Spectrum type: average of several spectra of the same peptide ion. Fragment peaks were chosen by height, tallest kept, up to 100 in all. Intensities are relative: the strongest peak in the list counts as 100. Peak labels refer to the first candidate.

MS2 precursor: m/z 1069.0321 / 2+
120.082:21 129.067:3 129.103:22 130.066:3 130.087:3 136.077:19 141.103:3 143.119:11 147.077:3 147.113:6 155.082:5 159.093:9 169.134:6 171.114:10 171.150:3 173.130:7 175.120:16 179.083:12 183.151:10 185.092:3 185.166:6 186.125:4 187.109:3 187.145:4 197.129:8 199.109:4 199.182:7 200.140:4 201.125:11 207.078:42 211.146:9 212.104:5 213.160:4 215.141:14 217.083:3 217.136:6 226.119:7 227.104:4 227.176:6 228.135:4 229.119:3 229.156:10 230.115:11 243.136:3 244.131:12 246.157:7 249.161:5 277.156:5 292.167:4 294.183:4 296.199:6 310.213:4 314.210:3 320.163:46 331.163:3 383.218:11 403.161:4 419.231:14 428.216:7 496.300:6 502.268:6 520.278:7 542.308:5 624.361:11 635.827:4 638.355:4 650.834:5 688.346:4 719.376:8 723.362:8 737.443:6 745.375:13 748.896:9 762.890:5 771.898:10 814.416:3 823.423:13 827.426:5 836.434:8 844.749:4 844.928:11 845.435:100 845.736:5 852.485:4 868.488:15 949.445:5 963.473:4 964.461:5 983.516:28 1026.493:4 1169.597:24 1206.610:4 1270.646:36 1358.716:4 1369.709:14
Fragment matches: y1 +R = 175.120, y2 +A = 246.157, y3 +H = 383.218, y4 +I = 496.300, y5 +Q = 624.361, y6 +L = 737.443, y7 +M = 868.488, y8 +D = 983.516, y9 +W = 1169.597, y10 +T = 1270.646, y10²⁺ = 635.827, y11 +V = 1369.709, b4-CH4SO = 428.216, int IVT-H2O = 296.199, int IVT = 314.210, int TWD = 403.161, imm(Y) = 136.077, imm(W) = 159.093
Call: M[Oxidation]SEKYIVTWDMLQIHAR (confidence 99%)
Mods: oxidation on M1
Elemental formula: C95H149N25O27S2
Protein: Xanthine-guanine phosphoribosyltransferase (gpt, P0A9M5)
Location: 1-17
Residues the ladder does not order: M1-I6

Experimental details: The sample material stems from Escherichia coli. Peptides were fragmented with HCD.